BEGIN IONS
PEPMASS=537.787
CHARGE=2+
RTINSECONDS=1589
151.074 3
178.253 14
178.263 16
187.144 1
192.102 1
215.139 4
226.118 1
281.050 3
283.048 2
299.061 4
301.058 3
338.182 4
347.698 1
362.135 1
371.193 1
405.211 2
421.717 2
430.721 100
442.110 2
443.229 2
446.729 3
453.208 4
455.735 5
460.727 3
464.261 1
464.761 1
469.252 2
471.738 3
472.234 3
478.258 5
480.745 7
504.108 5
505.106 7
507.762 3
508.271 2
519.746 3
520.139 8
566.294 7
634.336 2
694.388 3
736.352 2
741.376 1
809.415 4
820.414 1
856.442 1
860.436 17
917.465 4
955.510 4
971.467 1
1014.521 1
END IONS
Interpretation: LTPEEKSAVT
Certainty: fairly confident, 90%
Modifications: none
Molecular formula: C46H79N11O18
Calculated monoisotopic mass: 1073.5605 Da
Backbone bonds with an ion: 4 of 9
From protein: Hemoglobin subunit beta (HBB, P68871)
Organism: Homo sapiens
Precursor neutral mass: 1073.559 Da
Interpreted peaks:
  187.144 a2
  215.139 b2
  421.717 y8-H2O^2+
  430.721 y8^2+
  469.252 b9-H2O^2+
  478.258 b9^2+
  634.336 y6
  856.442 b8
  860.436 y8
  955.510 b9

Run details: Material from Homo sapiens was analysed. Enzyme field: none; sample not digested. The instrument in this experiment was Orbitrap Fusion Lumos; ions were fragmented by CID.